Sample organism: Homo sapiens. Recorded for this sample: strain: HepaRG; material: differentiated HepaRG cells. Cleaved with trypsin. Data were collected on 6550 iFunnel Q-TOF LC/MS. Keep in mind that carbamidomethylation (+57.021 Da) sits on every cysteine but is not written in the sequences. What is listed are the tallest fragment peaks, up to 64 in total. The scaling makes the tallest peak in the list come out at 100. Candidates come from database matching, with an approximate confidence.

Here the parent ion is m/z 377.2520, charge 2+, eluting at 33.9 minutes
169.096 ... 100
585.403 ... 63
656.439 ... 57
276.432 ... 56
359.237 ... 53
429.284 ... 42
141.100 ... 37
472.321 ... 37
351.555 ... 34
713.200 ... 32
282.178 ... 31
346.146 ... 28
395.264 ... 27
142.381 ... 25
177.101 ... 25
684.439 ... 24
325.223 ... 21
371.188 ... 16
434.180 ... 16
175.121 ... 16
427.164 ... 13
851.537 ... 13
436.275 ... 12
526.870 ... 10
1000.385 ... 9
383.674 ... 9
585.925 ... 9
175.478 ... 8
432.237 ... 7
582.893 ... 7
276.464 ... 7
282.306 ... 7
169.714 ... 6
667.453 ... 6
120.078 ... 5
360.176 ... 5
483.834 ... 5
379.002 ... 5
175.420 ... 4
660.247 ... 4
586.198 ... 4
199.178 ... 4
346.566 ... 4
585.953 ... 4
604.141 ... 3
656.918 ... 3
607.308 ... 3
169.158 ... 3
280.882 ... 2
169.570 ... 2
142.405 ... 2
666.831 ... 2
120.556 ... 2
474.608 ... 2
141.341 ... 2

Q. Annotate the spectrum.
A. 141.10 = a(2) | 169.10 = b(2) | 282.18 = b(3) | 359.24 = y(3) | 395.26 = b(4) | 472.32 = y(4) | 585.40 = y(5) | 656.44 = y(6)

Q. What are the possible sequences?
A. PALIALR
ID confidence: confident, 98%

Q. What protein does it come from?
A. Aldo-keto reductase family 1 member C1 (AKR1C1, Q04828), residues 252 to 258; number of other genes with the same peptide: 3.